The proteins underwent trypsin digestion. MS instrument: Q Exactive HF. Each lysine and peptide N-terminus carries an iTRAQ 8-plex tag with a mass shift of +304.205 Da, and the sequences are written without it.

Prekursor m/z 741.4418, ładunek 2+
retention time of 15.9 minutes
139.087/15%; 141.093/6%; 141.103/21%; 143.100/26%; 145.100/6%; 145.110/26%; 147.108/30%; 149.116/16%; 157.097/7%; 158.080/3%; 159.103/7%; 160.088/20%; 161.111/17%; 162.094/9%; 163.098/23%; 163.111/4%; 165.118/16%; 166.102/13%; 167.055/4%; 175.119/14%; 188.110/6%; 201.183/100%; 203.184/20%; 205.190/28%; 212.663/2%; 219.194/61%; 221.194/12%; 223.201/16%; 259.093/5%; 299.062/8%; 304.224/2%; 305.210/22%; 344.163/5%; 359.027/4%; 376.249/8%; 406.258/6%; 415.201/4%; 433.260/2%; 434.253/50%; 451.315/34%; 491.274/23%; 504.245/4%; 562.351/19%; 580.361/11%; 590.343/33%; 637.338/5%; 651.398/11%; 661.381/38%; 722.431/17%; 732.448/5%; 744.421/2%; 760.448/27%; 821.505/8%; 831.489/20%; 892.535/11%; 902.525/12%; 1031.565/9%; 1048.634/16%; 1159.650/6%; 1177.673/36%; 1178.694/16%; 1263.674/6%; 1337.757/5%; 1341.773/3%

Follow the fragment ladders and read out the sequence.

Given a precursor m/z of 741.4418 and a charge of 2+, the neutral mass equals 1480.869 Da.

y series | from C-terminus | start H2O + H+ (19.018):
y1 451.315: +432.297 = K(+304.21)
y2 580.361: +129.046 = E
y3 651.398: +71.037 = A
y4 722.431: +71.033 = A
y5 821.505: +99.074 = V
y6 892.535: +71.030 = A
y? 1048.634: +156.099 = tentatively R, or G + V, order unknown
MH+ - last y ion: 433.24 = E with the terminal +304.21

b series, read from the N-terminus, beginning at a proton (1.007):
b1 434.253: +433.246 = E with the terminal +304.21
b2 491.274: +57.021 = G
b3 590.343: +99.069 = V
b4 661.381: +71.038 = A
b5 760.448: +99.067 = V
b6 831.489: +71.041 = A
b7 902.525: +71.036 = A
b8 1031.565: +129.040 = E
Mass difference, last b ion to MH+ minus H2O: 432.30 = K(+304.21)

The matching sequence is EGVAVAAEK, which has a calculated mass of 1480.871 Da.

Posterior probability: 99%
Fragment annotation:
m/z 451.315: y1 +K
m/z 580.361: y2 +E
m/z 651.398: y3 +A
m/z 722.431: y4 +A
m/z 821.505: y5 +V
m/z 892.535: y6 +A
m/z 1048.634: y8 +GV
m/z 434.253: b1 +E
m/z 491.274: b2 +G
m/z 590.343: b3 +V
m/z 661.381: b4 +A
m/z 760.448: b5 +V
m/z 831.489: b6 +A
m/z 902.525: b7 +A
m/z 1031.565: b8 +E
m/z 406.258: a1
m/z 562.351: a3
m/z 732.448: prec-H2O++
m/z 305.210: cleaved tag